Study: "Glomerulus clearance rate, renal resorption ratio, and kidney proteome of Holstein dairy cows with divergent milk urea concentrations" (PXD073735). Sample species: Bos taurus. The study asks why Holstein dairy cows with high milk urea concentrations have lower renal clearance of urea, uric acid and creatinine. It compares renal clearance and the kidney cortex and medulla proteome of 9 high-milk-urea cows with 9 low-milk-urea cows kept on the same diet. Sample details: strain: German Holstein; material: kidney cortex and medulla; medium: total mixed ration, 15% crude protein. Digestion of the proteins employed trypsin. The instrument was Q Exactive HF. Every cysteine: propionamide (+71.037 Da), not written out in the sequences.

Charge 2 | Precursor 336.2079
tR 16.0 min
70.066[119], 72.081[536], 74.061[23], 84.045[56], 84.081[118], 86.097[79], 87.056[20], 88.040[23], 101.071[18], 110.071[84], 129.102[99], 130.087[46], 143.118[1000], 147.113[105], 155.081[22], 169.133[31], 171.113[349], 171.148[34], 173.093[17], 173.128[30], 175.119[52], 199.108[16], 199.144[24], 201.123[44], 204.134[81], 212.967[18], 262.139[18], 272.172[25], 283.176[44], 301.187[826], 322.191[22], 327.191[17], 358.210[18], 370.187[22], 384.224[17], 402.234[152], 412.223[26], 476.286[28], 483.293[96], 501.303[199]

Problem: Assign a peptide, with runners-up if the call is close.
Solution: AVVTPGK, probability 0.99

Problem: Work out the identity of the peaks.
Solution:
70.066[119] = immonium P, 72.081[536] = immonium V, 74.061[23] = immonium T, 84.045[56] = ?, 84.081[118] = immonium K-NH3, 86.097[79] = ?, 87.056[20] = ?, 88.040[23] = ?, 101.071[18] = ?, 110.071[84] = ?, 129.102[99] = y1-H2O, 130.087[46] = y1-NH3, 143.118[1000] = a2, 147.113[105] = y1, 155.081[22] = internal PG, 169.133[31] = ?, 171.113[349] = b2, 171.148[34] = internal VV-CO, 173.093[17] = ?, 173.128[30] = internal VT-CO, 175.119[52] = ?, 199.108[16] = internal TP, 199.144[24] = internal VV, 201.123[44] = internal VT, 204.134[81] = y2, 212.967[18] = ?, 262.139[18] = ?, 272.172[25] = ?, 283.176[44] = y3-H2O, 301.187[826] = y3, 322.191[22] = ?, 327.191[17] = ?, 358.210[18] = ?, 370.187[22] = ?, 384.224[17] = y4-H2O, 402.234[152] = y4, 412.223[26] = ?, 476.286[28] = ?, 483.293[96] = y5-H2O, 501.303[199] = y5

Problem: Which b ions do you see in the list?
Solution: b2.

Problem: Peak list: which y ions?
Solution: y1, y2, y3, y4 and y5.